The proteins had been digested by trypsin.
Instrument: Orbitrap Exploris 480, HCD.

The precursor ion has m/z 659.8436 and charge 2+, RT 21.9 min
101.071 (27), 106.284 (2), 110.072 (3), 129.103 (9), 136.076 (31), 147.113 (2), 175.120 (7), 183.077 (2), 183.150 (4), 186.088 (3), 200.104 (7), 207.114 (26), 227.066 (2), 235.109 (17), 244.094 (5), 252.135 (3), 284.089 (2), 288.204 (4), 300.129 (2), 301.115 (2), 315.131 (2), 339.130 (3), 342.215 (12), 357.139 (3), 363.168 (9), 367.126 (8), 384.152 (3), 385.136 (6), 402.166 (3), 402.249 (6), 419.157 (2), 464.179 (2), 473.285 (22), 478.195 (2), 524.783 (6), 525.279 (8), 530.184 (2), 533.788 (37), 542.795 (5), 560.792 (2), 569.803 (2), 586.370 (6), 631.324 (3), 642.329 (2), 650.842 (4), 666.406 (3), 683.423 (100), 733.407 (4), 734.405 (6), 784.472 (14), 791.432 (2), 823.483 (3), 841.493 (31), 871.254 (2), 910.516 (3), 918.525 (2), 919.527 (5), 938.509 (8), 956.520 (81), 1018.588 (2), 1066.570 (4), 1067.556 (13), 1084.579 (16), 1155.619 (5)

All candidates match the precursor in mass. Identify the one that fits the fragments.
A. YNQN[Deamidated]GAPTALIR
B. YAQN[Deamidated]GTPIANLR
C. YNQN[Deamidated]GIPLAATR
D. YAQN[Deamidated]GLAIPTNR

Candidate B. Number of matched b and y ions: 3 for A, 16 for B, 2 for C and 10 for D.

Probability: 99%
Peak labels:
y1 +R: 175.12
y2 +L: 288.20
y3 +N: 402.25
y4 +A: 473.29
y5 +I: 586.37
y6 +P: 683.42
y6++: 342.22
y7 +T: 784.47
y8 +G: 841.49
y9 +N[Deamidated]: 956.52
y10 +Q: 1084.58
y10++: 542.80
y11 +A: 1155.62
b2 +YA: 235.11
b3 +Q: 363.17
b4 +N[Deamidated]: 478.20
y8-H2O: 823.48
y9-H2O: 938.51
y10-H2O: 1066.57
y10-NH3: 1067.56
y10-H2O++: 533.79
y11-NH3++: 569.80
a2: 207.11
parent-H2O++: 650.84
AN internal: 186.09
AQ internal: 200.10
QN[Deamidated] internal: 244.09
QN[Deamidated]G internal: 301.12
AQN[Deamidated] internal: 315.13
QN[Deamidated]GT internal: 402.17
immonium Q: 101.07
immonium Y: 136.08